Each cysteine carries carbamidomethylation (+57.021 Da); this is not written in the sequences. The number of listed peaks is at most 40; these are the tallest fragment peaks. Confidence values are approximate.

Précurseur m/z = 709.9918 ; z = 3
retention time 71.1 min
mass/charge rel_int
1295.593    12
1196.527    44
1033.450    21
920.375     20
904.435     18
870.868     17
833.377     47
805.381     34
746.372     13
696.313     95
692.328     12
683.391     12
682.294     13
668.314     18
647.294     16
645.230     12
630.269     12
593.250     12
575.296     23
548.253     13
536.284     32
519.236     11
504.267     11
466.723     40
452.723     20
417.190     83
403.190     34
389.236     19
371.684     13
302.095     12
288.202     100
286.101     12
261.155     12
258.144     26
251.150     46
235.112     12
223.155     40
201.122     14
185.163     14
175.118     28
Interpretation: HLDGICHVYIDDDADLEK (prob. 99%)
Modifications: only the fixed ones
Chemical formula: C91H138N24O33S
Monoisotopic mass: 2126.9579 Da
Intensity explained: 63%
Bonds covered: 11 of 17
Residues the ladder does not order: H1-L2, D3-I5, L16-K18
Labelled peaks:
a2: 223.155
b2: 251.150
y2-18: 258.144
y3: 389.236
y7(2+): 403.190
b7(2+): 417.190
b8(2+): 466.723
y4: 504.267
b5: 536.284
b9(2+): 548.253
y5: 575.296
a6: 668.314
b6: 696.313
a7: 805.381
b7: 833.377
y8: 920.375
y9: 1033.450
y10: 1196.527
y11: 1295.593
Probably co-isolated: VLKDEGYVEDFSVQEEGGK, charge 3, m/z 710.01; its peaks: y3 261.155, y5 519.236, y6 647.294, y7 746.372

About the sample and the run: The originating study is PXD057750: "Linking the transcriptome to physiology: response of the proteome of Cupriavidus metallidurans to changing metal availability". The material is from Cupriavidus metallidurans CH34. Sample conditions: medium: Tris-buffered mineral salt medium with sodium gluconate. Cleaved with trypsin. MS/MS on Orbitrap Exploris 480, fragmentation by HCD.